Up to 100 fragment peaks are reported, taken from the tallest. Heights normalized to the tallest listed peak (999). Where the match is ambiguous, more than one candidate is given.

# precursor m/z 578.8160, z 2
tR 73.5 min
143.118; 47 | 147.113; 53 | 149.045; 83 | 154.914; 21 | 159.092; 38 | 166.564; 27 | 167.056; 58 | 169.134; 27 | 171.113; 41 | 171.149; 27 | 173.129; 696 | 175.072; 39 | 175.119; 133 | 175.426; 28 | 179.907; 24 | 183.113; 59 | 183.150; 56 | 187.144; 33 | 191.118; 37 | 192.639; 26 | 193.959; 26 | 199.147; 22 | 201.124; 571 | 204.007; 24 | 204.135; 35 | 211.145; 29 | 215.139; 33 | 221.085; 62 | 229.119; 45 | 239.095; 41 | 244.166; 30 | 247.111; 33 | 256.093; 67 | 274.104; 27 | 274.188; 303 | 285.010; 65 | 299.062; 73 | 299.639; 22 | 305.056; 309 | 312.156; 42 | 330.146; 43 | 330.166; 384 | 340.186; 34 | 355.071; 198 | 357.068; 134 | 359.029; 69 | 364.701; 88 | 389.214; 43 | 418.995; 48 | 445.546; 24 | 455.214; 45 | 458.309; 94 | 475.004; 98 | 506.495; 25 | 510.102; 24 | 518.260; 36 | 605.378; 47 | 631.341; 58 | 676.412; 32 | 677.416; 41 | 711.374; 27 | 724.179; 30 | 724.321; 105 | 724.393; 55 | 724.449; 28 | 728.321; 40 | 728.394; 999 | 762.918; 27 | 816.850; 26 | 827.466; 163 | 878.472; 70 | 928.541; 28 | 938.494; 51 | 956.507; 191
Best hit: SLEVPLEDVR (99%)
Chemical formula: C50H85N13O18; Monoisotopic mass: 1155.6136 Da; Precursor mass error: +3.4 ppm; Peptide ends: one end was not made by the enzyme
Peaks accounted for: a_2 (173.129); y_1 (175.119); b_2-H2O (183.113); int(PL-CO) (183.150); b_2 (201.124); int(PL) (211.145); int(EV) (229.119); y_2 (274.188); b_3-H2O (312.156); b_3 (330.166); int(PLE) (340.186); y_6++ (364.701); y_3 (389.214); int(PLED) (455.214); y_4 (518.260); y_5 (631.341); y_6-NH3 (711.374); y_6 (728.394); y_7 (827.466); y_8-H2O (938.494); y_8 (956.507)

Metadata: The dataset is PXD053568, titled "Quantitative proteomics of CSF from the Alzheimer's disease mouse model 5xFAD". The sample was taken from Mus musculus. Digestion was done with trypsin. Recorded with HCD fragmentation (instrument: Q Exactive HF).